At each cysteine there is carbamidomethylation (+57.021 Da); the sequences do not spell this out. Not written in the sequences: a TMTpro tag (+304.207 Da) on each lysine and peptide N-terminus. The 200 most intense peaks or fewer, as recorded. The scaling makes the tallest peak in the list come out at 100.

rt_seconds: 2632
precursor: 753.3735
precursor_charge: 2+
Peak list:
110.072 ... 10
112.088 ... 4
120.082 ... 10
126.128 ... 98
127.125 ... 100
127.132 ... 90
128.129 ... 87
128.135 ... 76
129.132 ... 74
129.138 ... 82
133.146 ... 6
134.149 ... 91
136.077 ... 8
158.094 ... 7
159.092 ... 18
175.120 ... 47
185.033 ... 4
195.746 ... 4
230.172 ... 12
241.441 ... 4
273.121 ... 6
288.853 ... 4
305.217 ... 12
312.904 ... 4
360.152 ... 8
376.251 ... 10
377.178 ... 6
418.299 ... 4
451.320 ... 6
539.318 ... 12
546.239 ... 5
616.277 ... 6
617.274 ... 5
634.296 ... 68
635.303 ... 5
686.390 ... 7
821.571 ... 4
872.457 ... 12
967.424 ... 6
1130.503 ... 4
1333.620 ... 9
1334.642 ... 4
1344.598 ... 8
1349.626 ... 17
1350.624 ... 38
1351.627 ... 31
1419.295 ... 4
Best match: AYFADAWSDR
Reliability: 0.99
Mods: only the fixed ones | Monoisotopic mass: 1504.7271 Da | Precursor error: +3.5 ppm | Matched intensity: 85% | Backbone bonds with an ion: 6 of 9 | Protein's organism: Mus musculus | Measured neutral mass: 1504.732 Da
Explained peaks:
112.088,immonium R-NH3
120.082,immonium F
126.128,reporter ion
127.125,reporter ion
127.132,reporter ion
128.129,reporter ion
128.135,reporter ion
129.132,reporter ion
129.138,reporter ion
133.146,reporter ion
134.149,reporter ion
136.077,immonium Y
158.094,y1-NH3
159.092,immonium W
175.120,y1
273.121,y2-NH3
305.217,cleaved tag
360.152,y3-NH3
376.251,b1
377.178,y3
539.318,b2
546.239,y4-NH3
616.277,y5-H2O
634.296,y5
635.303,y5 isotope
686.390,b3
872.457,b5
967.424,y8
1130.503,y9

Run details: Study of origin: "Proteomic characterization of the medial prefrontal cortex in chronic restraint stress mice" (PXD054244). The sample analysed here came from Mus musculus. Conditions of this sample: material: medial prefrontal cortex. The protease here was trypsin. For these measurements the instrument was Orbitrap Fusion Lumos.